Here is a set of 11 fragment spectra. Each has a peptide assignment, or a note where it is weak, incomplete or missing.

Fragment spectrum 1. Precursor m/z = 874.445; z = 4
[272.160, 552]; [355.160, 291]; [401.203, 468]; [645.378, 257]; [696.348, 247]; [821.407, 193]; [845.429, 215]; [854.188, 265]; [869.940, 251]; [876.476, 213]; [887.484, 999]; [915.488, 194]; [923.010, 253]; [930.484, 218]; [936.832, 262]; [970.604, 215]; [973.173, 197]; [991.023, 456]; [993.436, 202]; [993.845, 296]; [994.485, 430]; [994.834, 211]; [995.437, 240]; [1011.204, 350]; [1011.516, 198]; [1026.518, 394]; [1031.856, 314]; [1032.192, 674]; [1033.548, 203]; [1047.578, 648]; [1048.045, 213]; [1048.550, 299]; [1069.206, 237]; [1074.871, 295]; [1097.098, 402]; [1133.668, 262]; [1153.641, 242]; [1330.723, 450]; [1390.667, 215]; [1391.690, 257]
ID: no reliable match

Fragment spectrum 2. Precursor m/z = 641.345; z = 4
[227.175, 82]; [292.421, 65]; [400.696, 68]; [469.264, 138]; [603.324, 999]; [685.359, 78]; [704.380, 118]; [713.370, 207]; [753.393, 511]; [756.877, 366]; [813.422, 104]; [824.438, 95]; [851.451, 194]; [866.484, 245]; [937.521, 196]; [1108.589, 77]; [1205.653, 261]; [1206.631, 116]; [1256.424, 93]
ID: no peptide assigned

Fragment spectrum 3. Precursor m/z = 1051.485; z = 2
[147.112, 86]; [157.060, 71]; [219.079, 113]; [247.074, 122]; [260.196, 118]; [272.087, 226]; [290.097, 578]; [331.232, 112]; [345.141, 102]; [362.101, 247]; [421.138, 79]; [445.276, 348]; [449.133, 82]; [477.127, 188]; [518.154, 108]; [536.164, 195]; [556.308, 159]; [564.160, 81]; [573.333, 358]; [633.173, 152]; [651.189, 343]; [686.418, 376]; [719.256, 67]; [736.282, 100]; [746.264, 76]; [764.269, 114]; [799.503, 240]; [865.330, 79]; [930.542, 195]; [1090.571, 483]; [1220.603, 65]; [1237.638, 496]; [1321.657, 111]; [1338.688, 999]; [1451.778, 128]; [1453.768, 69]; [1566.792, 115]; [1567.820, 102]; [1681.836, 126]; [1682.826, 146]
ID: SSDMDDITFC[Carbamidomethyl]MLLQNALK
Match probability: 99%
Alternatives: none
Bond coverage: 15 of 17; Residues whose order the peaks leave open: S1-D3
Annotation:
ion	m/z
y1	147.11
b2-H2O	157.06
internal-DM-CO	219.08
internal-DM	247.07
y2	260.20
b3-H2O	272.09
b3	290.10
y3	331.23
internal-DMD	362.10
b4	421.14
y4	445.28
internal-SDMD	449.13
internal-DMDD	477.13
b5-H2O	518.15
b5	536.16
y5-NH3	556.31
y5	573.33
b6	651.19
y6	686.42
a7	736.28
b7-H2O	746.26
b7	764.27
y7	799.50
b8	865.33
y8	930.54
y9	1090.57
y10-NH3	1220.60
y10	1237.64
y11-NH3	1321.66
y11	1338.69
y12	1451.78
y13	1566.79
y13 iso1	1567.82
y14	1681.84
y14 iso1	1682.83

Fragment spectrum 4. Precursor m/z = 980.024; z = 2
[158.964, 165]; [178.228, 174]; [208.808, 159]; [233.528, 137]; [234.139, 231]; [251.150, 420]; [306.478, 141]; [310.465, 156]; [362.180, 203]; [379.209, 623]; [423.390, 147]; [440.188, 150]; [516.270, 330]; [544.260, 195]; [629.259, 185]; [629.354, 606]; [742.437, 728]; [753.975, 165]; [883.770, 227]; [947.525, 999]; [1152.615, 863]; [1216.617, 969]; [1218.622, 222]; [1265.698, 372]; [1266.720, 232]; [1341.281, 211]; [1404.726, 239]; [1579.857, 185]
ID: unassigned

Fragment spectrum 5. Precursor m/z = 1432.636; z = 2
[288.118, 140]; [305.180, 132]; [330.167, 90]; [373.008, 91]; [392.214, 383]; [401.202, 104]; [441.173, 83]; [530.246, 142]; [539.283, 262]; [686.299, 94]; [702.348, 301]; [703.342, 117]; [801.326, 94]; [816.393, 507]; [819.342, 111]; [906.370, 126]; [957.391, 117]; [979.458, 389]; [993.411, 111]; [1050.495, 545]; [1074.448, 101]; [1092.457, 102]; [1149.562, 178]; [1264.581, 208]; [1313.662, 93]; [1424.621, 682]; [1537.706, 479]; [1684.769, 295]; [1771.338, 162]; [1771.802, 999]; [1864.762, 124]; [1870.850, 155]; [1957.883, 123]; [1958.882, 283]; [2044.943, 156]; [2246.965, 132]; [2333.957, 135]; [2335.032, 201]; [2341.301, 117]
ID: LSEAESSDSSVSFIC[Carbamidomethyl]DVAYNYFSSAK picked at isotope +1
Match probability: 99%
Alternatives: none
Bond coverage: 20 of 25; Residues whose order the peaks leave open: L1-E3, S7-D8, S24-K26
Annotation:
ion	m/z
internal-SEA	288.12
y3	305.18
b3	330.17
y4	392.21
b4	401.20
internal-YNY	441.17
b5	530.25
y5	539.28
b7-H2O	686.30
y6	702.35
y6 iso1	703.34
b8-H2O	801.33
y7	816.39
b8	819.34
b9	906.37
y8	979.46
b10	993.41
y9	1050.50
b11-H2O	1074.45
b11	1092.46
y10	1149.56
y11	1264.58
y12	1424.62
y13	1537.71
y14	1684.77
y15	1771.80
y16	1870.85
y17	1957.88
y17 iso1	1958.88
y18	2044.94
y20	2246.97

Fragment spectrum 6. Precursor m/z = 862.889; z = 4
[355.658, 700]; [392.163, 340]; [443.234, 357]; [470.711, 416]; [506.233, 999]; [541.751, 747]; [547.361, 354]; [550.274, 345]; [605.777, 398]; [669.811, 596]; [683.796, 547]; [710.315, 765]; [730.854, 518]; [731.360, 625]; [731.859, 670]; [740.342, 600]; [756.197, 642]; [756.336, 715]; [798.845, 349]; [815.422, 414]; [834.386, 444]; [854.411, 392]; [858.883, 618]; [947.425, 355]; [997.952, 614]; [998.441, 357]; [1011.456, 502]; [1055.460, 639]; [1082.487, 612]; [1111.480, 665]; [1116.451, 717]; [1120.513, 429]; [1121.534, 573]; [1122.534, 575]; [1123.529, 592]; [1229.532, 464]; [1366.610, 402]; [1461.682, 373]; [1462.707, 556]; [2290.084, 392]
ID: no reliable match

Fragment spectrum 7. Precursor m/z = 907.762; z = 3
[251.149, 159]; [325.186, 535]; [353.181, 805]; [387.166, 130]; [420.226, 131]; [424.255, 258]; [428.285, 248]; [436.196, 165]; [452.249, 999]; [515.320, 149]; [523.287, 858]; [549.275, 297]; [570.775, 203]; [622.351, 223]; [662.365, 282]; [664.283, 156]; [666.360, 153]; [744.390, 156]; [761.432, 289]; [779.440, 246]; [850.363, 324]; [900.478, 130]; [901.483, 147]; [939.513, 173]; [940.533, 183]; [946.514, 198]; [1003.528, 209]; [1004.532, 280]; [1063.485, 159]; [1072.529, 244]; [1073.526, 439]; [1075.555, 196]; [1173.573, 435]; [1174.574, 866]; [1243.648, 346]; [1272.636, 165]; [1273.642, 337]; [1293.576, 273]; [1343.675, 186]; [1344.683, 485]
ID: not identified

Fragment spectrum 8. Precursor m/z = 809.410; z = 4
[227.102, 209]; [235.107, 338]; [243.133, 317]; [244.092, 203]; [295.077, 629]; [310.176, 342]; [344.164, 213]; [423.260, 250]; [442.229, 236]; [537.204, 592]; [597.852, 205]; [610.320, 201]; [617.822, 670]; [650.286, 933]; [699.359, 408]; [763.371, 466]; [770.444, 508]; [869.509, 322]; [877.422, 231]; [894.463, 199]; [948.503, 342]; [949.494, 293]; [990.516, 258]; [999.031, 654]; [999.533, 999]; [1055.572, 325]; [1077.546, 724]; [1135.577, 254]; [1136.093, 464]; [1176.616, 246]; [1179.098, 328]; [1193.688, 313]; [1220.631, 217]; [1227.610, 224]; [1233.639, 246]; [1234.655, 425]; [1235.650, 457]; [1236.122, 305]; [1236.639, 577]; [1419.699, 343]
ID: M[Oxidation]M[Oxidation]LEIINSC[Carbamidomethyl]LTNSLHHNPNLVYALLYK picked at isotope +1
Match probability: 99%
Alternatives: none
Bond coverage: 14 of 26; Residues whose order the peaks leave open: L3-E4, N12-N17, P18-L20, Y22-L24, Y26-K27
Annotation:
ion	m/z
internal-YA	235.11
internal-LE	243.13
b2	295.08
y2	310.18
b3-CH4SO	344.16
y3	423.26
b4	537.20
b5	650.29
b6	763.37
y6	770.44
y7	869.51
b7	877.42
y16 2+	948.50
y17-NH3 2+	990.52
y17 2+	999.03
y17 2+ iso1	999.53
y18 2+	1055.57
y19 2+	1135.58
y19 2+ iso1	1136.09
y20 2+	1179.10
y10	1193.69
y21-NH3 2+	1227.61
y21 2+	1236.12
y21 2+ iso1	1236.64

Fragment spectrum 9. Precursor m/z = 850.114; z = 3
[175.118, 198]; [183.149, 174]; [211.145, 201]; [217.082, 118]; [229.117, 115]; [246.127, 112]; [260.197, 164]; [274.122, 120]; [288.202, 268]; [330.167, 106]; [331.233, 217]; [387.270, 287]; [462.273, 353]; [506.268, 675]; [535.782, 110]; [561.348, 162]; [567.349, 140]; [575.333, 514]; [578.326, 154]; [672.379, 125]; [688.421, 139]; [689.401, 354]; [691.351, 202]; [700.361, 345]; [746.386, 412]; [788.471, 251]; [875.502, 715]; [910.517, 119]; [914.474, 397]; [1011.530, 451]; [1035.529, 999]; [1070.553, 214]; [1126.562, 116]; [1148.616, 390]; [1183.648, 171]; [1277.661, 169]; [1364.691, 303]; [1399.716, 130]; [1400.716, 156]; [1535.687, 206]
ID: LPLDKITEC[Carbamidomethyl]LSELC[Carbamidomethyl]SVQVMALK picked at isotope +1
Match probability: 99%
Alternatives: none
Bond coverage: 15 of 21; Residues whose order the peaks leave open: L1-P2, L3-K5, I6-E8, L21-K22
Annotation:
ion	m/z
a2	183.15
b2	211.15
internal-SE	217.08
internal-LD	229.12
internal-C[Carbamidomethyl]L-CO	246.13
y2	260.20
internal-C[Carbamidomethyl]L	274.12
internal-LSE	330.17
y3	331.23
y4	462.27
b9 2+	535.78
y5	561.35
b5	567.35
y6-NH3	672.38
y6	689.40
b12-H2O 2+	691.35
b12 2+	700.36
y7	788.47
y8	875.50
b8	910.52
y9	1035.53
b9	1070.55
y10	1148.62
b10	1183.65
y11	1277.66
y12	1364.69
b12	1399.72
b12 iso1	1400.72

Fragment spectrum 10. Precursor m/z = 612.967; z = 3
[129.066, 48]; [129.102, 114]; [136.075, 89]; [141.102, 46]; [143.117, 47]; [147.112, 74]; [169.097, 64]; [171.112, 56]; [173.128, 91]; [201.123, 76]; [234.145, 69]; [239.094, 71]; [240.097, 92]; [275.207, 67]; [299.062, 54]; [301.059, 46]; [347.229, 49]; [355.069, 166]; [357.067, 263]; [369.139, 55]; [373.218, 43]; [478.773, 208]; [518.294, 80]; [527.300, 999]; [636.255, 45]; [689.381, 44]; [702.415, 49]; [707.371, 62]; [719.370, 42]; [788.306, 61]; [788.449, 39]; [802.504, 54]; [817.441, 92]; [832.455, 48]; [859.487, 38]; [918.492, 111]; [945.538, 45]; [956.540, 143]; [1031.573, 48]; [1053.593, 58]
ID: not identified

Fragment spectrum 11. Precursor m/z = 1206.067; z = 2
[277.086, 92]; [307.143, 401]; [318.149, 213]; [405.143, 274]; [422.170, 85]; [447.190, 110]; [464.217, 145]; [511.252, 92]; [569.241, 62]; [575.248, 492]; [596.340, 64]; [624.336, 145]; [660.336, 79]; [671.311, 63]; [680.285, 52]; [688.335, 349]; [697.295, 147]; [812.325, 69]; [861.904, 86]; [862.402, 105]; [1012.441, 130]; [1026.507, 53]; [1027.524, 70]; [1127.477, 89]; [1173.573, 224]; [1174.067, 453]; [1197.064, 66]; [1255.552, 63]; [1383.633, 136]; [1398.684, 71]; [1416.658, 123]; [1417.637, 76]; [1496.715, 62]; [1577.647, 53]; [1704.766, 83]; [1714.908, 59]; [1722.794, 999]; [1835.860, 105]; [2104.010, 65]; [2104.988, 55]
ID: AVM[Oxidation]EQIPEIQKDSLDQFDC[Carbamidomethyl]K picked at isotope +1
Match probability: 99%
Alternatives: none
Bond coverage: 14 of 19; Residues whose order the peaks leave open: A1-M3, P7-E8, S13-L14, C19-K20
Annotation:
ion	m/z
internal-M[Oxidation]E	277.09
y2	307.14
b3	318.15
y3-NH3	405.14
y3	422.17
b4	447.19
b5-CH4SO	511.25
y4	569.24
b5	575.25
internal-PEIQK	596.34
b6-CH4SO	624.34
a6	660.34
b6-NH3	671.31
y5-NH3	680.29
b6	688.34
y5	697.30
y6	812.33
y14 2+	861.90
y14 2+ iso1	862.40
y8	1012.44
b9	1027.52
y9	1127.48
p-CH4SO 2+	1173.57
p-CH4SO 2+ iso1	1174.07
p-NH3 2+	1197.06
y10	1255.55
y11	1383.63
b12	1398.68
y12	1496.72
y14-H2O	1704.77
y14	1722.79
y15	1835.86
b18	2104.01
b18 iso1	2104.99

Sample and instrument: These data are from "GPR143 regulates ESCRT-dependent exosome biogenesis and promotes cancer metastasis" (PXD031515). Origin (species): Homo sapiens. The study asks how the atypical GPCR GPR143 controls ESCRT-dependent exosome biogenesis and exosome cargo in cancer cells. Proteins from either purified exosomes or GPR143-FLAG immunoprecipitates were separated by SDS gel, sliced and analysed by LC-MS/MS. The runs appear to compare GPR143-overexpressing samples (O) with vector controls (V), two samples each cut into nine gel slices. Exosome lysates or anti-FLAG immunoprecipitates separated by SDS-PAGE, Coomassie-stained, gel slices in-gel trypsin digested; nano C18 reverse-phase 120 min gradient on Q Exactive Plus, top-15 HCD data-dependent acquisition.